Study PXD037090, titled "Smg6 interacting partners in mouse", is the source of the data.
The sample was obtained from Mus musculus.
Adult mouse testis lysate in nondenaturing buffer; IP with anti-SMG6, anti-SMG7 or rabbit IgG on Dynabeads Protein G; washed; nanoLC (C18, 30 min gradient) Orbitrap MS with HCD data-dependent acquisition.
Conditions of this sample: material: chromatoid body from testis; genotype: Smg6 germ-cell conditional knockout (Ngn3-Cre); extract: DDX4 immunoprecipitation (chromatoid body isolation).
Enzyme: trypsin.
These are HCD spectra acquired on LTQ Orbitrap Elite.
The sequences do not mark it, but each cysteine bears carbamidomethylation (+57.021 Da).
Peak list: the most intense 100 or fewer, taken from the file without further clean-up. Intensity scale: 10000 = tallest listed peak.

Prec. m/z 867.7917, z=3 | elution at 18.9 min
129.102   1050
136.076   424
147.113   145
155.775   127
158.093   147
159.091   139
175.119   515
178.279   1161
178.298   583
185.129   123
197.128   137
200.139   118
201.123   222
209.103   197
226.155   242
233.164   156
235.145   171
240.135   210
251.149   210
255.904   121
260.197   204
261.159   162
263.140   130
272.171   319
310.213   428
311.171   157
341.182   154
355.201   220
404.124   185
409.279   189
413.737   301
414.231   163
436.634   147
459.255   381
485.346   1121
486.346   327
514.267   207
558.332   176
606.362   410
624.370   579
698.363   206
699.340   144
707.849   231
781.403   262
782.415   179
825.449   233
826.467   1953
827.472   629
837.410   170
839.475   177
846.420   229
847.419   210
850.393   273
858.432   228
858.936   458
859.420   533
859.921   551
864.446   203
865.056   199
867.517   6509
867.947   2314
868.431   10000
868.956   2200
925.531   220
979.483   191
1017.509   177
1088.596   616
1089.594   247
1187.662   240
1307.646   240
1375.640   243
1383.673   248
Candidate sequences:
* LAKEQGATVLCGGEVYVPEDPKLK: 90%
Elemental formula: C115H189N29O37S
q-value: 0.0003
Observed mass: 2600.353 Da
Peak assignments: 147.11 -> y1; 260.20 -> y2; 485.35 -> y4; 826.47 -> y7; 413.74 -> y7^2+; 925.53 -> y8; 1088.60 -> y9; 1187.66 -> y10; 185.13 -> b2; 707.85 -> b14^2+; 129.10 -> y1-18; 341.18 -> b7-17^2+; 699.34 -> b14-17^2+; 404.12 -> internal CGGE; 136.08 -> immonium Y; 486.35 -> y4 isotope; 827.47 -> y7 isotope; 1089.59 -> y9 isotope